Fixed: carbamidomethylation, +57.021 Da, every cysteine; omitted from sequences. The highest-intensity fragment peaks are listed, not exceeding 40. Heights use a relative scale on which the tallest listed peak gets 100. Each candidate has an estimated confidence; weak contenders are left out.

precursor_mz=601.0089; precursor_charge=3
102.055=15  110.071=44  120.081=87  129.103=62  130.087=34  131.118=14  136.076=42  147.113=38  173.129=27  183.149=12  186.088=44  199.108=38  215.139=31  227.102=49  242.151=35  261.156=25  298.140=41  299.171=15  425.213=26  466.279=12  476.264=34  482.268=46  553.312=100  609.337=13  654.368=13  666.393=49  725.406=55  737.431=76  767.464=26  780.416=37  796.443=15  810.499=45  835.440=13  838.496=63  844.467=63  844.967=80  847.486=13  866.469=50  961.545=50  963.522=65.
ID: IPIRWTAPEAISYRK, probability 0.99
Modifications: none | Calculated monoisotopic mass: 1800.0046 Da | Precursor mass error: +0.1 ppm | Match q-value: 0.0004 | Neutral mass: 1800.005 Da | Residues whose order the peaks leave open: P2-T6, Y13-R14
Ion assignments: y4 = 553.312, y14++ iso1 = 844.967, y6 = 737.431, y8 = 963.522, b7 = 838.496, y14++ = 844.467, y1-H2O = 129.103, PIRWTA internal = 725.406, y7 = 866.469, y5 = 666.393, PE internal = 227.102, y8++ = 482.268, a7 = 810.499, imm. Y = 136.076, APE internal = 298.140, y1 = 147.113, PE-CO internal = 199.108, y1-NH3 = 130.087, b6 = 767.464, imm. E = 102.055, PIRWT internal = 654.368, a2 = 183.149, y3 = 466.279

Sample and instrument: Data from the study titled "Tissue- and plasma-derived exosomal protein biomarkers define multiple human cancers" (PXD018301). The study's record names Homo sapiens and Mus musculus. Recorded for this sample: material: exosomes from cell culture supernatant; extract: sequential ultracentrifugation, tryptic digest. Digestion protease: trypsin. Which fragmentation method? HCD.